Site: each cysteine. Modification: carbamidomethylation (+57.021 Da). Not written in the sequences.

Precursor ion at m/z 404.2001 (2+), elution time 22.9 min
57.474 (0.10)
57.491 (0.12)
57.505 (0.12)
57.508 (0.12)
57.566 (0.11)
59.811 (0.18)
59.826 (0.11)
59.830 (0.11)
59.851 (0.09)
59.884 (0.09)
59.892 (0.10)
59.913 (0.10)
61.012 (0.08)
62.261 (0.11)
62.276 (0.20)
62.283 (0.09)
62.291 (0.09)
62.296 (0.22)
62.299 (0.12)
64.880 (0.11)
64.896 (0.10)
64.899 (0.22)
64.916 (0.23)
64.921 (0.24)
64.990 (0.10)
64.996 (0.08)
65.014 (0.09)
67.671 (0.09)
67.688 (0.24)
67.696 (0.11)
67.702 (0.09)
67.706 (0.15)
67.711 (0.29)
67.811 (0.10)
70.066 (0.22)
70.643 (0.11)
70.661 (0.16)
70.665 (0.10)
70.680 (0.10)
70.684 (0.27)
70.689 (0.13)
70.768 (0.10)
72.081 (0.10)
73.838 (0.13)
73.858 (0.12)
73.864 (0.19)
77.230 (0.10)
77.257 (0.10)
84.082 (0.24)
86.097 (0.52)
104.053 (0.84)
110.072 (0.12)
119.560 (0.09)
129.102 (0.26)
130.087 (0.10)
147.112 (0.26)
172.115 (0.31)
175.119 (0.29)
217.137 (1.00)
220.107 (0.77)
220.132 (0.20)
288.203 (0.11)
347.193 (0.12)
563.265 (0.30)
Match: MLSEAEK 75%
Peak labels:
Imm-K-NH3: 84.082
Imm-L/I: 86.097
Imm-M: 104.053
y_1-H2O: 129.102
y_1-NH3: 130.087
y_1: 147.112
a_2: 217.137
y_3: 347.193
y_5: 563.265

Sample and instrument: Source species: Drosophila melanogaster. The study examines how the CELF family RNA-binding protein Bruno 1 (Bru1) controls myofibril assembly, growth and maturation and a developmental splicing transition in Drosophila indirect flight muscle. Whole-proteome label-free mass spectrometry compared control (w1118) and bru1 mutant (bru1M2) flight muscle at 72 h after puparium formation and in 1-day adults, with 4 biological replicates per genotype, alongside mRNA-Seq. Sample details: material: flight muscle. Peptides were generated by digestion with trypsin. Acquired on Q Exactive HF with HCD.